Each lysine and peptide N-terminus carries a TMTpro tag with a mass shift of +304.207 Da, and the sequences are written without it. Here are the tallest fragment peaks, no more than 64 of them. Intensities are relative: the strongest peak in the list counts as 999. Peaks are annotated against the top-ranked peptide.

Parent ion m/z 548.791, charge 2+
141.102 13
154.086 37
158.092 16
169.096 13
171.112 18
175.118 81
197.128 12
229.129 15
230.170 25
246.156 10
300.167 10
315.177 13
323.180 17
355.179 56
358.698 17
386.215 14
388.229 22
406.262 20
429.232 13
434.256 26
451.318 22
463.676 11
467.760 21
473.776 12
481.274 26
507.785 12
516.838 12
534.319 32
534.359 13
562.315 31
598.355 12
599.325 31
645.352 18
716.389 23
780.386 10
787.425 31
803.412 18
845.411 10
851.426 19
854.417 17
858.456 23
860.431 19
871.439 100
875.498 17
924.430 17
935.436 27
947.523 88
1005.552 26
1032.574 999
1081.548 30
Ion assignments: 175.118 is y(1) +R, 246.156 is y(2) +A, 388.229 is y(4) +AA, 434.256 is b(1) +E, 562.315 is b(2) +Q, 780.386 is b(4) +M(ox)A, 851.426 is b(5) +A, 158.092 is y(1)-NH3, 229.129 is y(2)-NH3, 300.167 is y(3)-NH3, 599.325 is y(6)-CH4SO, 645.352 is b(3)-CH4SO, 716.389 is b(4)-CH4SO, 787.425 is b(5)-CH4SO, 406.262 is a(1), 534.319 is a(2)
Match: EQM(ox)AAAR
Conf.: strong, 90%
Molecular formula: C38[13C]7H78N12[15N]2O15S; Bond coverage: 6 of 6; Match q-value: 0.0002; Protein's organism: Mus musculus; Measured neutral mass: 1095.567 Da; Order not shown by the fragments: none

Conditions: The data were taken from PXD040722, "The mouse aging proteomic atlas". Material from Mus musculus was analysed. The sample: strain: C57BL/6J; genotype: wild type; mixed in run: ages 6, 15, 24 and 30 months. enzyme=trypsin. The data come from Orbitrap Fusion Lumos.